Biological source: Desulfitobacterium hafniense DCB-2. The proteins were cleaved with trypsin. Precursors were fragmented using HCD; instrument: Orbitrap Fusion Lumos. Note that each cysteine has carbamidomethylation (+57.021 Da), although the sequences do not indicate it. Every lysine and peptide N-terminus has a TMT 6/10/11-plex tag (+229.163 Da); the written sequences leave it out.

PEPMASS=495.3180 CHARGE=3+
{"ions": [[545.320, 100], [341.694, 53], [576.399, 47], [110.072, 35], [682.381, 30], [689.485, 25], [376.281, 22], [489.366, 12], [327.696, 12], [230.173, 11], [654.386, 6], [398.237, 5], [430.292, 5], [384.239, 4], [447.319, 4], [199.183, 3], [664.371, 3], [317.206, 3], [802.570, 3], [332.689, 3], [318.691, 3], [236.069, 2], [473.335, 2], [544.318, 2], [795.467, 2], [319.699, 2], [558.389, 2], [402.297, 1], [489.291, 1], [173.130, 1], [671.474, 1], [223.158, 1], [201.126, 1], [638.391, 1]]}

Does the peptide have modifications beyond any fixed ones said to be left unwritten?
No, nothing to report.

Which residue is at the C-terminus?
Lysine (K)

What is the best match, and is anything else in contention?
SLDHLISLK
Match confidence: confident

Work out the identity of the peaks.
H immonium 110.072
internal IS-CO 173.130
internal IS 201.126
intact tag 230.173
b1 317.206
b4-H2O^2 332.689
b4^2 341.694
y1 376.281
b5^2 398.237
a2 402.297
b2 430.292
b7-H2O^2 489.291
y2 489.366
b3 545.320
y3-H2O 558.389
y3 576.399
a4 654.386
b4-H2O 664.371
y4-H2O 671.474
b4 682.381
y4 689.485
b5 795.467
y5 802.570

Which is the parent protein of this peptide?
Exonuclease RNase T and DNA polymerase III (Dhaf_2950, B8FYQ0), residues 137 to 145.

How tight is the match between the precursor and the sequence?
The error is +9.8 ppm relative to the theoretical m/z of 495.3131.

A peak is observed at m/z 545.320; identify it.
The peak at m/z 545.320 is the ion b3, which here means the first 3 residues (SLD), charge 1+.